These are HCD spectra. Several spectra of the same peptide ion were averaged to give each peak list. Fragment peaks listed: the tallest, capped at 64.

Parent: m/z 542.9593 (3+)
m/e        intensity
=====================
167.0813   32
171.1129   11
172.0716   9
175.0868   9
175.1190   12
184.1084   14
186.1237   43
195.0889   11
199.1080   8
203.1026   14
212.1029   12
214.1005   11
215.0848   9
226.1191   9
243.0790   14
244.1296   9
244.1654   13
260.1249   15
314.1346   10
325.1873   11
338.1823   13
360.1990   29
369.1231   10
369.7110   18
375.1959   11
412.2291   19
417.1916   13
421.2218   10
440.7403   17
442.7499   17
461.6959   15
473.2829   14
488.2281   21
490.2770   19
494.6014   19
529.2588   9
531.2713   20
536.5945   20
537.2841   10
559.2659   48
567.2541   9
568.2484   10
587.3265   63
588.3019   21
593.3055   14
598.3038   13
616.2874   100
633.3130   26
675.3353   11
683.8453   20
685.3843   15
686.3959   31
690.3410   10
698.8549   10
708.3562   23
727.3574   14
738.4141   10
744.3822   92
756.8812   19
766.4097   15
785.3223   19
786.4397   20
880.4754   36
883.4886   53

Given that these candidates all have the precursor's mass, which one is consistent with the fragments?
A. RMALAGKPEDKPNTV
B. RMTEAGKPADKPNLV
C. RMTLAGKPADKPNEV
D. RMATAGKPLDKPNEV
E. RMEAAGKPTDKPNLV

Answer: E
Count of matched b and y ions: 0 for A, 4 for B, 0 for C, 2 for D and 12 for E.

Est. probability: 0.99
Labelled peaks:
mz,ion
685.3843,y6
786.4397,y7
883.4886,y8
417.1916,b3
488.2281,b4
559.2659,b5
616.2874,b6
744.3822,b7
421.2218,b8++
529.2588,b10++
593.3055,b11++
698.8549,b13++
727.3574,b7-NH3
633.3130,b12-NH3++
690.3410,b13-NH3++
531.2713,a5
537.2841,parent-NH3+++
314.1346,internal PTD
325.1873,internal PNL